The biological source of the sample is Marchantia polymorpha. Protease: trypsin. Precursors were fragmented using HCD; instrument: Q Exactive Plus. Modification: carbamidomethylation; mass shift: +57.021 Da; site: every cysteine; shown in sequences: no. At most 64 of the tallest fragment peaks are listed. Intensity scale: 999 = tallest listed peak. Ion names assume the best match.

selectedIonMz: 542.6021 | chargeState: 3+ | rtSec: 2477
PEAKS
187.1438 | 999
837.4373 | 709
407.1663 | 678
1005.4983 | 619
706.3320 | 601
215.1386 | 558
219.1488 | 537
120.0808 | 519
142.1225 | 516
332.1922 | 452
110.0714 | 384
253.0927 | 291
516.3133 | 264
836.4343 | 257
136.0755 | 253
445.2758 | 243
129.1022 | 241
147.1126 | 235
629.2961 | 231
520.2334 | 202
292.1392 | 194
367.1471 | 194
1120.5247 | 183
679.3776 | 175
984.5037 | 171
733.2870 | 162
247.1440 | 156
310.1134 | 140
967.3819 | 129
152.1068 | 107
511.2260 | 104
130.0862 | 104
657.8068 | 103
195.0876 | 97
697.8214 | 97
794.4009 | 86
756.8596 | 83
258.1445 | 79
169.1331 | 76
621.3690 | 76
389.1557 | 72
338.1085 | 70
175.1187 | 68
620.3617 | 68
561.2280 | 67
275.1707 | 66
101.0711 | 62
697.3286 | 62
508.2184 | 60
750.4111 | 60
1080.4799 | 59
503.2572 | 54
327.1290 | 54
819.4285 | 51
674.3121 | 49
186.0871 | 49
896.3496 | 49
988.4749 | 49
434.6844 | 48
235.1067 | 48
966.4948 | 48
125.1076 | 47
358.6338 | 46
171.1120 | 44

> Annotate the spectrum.
147.11 → y1 +K
275.17 → y2 +Q
332.19 → y3 +G
445.28 → y4 +I
516.31 → y5 +A
679.38 → y6 +Y
794.40 → y7 +D
1005.50 → y9 +PN
503.26 → y9 2+
1120.52 → y10 +D
629.30 → y11 2+ +H
657.81 → y12 2+ +G
706.33 → y13 2+ +P
756.86 → y14 2+ +T
215.14 → b2 +IT
129.10 → y1-H2O
130.09 → y1-NH3
258.14 → y2-NH3
988.47 → y9-NH3
697.33 → y13-H2O 2+
697.82 → y13-NH3 2+
187.14 → a2
171.11 → IG internal
186.09 → GQ internal
195.09 → GH internal
235.11 → YA internal
253.09 → HD internal
292.14 → PGH internal
310.11 → GHD internal
327.13 → DPN internal
407.17 → PGHD internal
561.23 → PNDYA internal
674.31 → PNDYAI internal
101.07 → immonium Q
110.07 → immonium H
136.08 → immonium Y

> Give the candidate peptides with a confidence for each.
ITPGHDPNDYAIGQK (very strong, 99%)

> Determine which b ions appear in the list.
b2.